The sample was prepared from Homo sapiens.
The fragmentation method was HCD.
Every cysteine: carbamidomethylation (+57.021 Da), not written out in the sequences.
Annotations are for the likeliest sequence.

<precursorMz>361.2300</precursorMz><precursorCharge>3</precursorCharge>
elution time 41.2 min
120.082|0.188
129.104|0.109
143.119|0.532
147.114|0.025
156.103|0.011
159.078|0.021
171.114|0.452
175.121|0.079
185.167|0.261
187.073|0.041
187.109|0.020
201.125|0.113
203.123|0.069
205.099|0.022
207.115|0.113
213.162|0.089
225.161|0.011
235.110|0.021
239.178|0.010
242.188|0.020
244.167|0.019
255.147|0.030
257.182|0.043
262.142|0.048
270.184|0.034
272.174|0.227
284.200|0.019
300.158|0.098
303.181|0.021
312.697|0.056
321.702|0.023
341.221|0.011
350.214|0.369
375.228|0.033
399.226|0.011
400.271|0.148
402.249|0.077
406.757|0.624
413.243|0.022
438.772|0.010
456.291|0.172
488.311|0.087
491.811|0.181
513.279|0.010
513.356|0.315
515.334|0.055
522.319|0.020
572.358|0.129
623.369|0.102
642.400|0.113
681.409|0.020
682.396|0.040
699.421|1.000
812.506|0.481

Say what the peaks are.
m/z 175.121: y1 +R
m/z 272.174: y2 +P
m/z 400.271: y3 +K
m/z 513.356: y4 +L
m/z 257.182: y4 2+
m/z 642.400: y5 +E
m/z 321.702: y5 2+
m/z 699.421: y6 +G
m/z 350.214: y6 2+
m/z 812.506: y7 +L
m/z 406.757: y7 2+
m/z 456.291: y8 2+ +V
m/z 491.811: y9 2+ +A
m/z 171.114: b2 +VA
m/z 270.184: b3 +V
m/z 255.147: y2-NH3
m/z 312.697: y5-H2O 2+
m/z 681.409: y6-H2O
m/z 682.396: y6-NH3
m/z 143.119: a2
m/z 242.188: a3
m/z 159.078: int. GE-CO
m/z 185.167: int. VL-CO
m/z 187.073: int. GE
m/z 213.162: int. VL
m/z 284.200: int. AVL
m/z 300.158: int. LGE
m/z 341.221: int. AVLG
m/z 399.226: int. VLGE
m/z 413.243: int. LGEL

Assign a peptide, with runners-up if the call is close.
VAVLGELKPR (0.90)

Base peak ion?
Identity of m/z 699.421: y6 - the last 6 residues (GELKPR), charge 1+.